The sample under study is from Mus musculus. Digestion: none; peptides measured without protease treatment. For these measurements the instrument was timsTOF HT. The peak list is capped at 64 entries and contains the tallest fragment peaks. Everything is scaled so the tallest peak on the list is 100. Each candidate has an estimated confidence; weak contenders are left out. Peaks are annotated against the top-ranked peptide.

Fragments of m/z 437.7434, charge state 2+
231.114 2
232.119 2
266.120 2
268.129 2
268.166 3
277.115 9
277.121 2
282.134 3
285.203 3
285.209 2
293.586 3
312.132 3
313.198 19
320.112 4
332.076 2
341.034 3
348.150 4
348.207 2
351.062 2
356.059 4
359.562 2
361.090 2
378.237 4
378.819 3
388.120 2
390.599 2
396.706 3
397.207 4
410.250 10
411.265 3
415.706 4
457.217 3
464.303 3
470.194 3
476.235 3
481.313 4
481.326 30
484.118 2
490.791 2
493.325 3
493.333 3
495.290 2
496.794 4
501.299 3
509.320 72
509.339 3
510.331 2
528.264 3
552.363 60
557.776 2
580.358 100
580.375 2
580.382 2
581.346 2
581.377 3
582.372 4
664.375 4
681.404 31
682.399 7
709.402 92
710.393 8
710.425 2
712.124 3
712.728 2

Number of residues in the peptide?
8 residues.

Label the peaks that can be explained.
- 313.198: b3
- 410.250: b4
- 509.320: b5
- 580.358: b6
- 709.402: b7
- 277.115: y2-18
- 348.150: y3-18
- 285.203: a3
- 481.326: a5
- 552.363: a6
- 681.404: a7
- 268.166: int(PVA)
- 397.207: int(PVAE)

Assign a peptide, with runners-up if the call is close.
RGVPVAEF
Confidence: probable, 95%

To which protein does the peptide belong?
NAD-dependent protein deacylase sirtuin-5, mitochondrial (Sirt5, Q8K2C6), residues 267 to 274.

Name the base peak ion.
Ion b6 is the peak at m/z 580.358: the first 6 residues (RGVPVA), charge 1+.

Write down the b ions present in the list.
b3, b4, b5, b6 and b7.